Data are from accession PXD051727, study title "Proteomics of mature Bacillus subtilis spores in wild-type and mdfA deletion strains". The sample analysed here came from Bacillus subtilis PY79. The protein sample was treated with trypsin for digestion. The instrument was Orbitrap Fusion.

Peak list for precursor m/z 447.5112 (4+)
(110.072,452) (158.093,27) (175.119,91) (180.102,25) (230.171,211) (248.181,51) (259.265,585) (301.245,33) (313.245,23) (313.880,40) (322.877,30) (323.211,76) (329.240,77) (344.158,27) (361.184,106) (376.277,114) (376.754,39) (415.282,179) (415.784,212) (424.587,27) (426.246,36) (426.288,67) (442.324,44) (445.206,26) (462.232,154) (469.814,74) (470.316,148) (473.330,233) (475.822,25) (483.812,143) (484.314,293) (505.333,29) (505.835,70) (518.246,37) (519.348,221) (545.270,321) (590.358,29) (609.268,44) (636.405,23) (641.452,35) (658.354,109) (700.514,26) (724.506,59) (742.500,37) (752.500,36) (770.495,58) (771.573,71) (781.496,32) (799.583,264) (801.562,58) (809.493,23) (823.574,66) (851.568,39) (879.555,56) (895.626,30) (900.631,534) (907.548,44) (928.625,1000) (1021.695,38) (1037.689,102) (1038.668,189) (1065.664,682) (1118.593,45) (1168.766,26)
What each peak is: 175.12 = y1; 361.18 = y3; 462.23 = y4; 609.27 = y5; 329.24 = b1; 442.32 = b2; 799.58 = b3; 928.63 = b4; 158.09 = y1-17; 344.16 = y3-17; 445.21 = y4-17; 545.27 = y5-64; 658.35 = y6-64; 301.25 = a1; 900.63 = a4; 110.07 = Imm-H; 230.17 = whole tag
Rank 1: [+229.1629]-VIK[+229.1629]EHLM[+15.9949]TGER
Posterior probability: 99%
Not ruled out: n/a
Mods: a TMT 6/10/11-plex tag on the N-terminus, a TMT 6/10/11-plex tag on K3 and oxidation on M7
Intensity explained: 43%
Cleavages seen: 8 of 10
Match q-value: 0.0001
Source protein: Uncharacterized acyl-CoA thioester hydrolase YkhA (ykhA, P49851)
Protein positions: 96-106
Observed mass: 1786.016 Da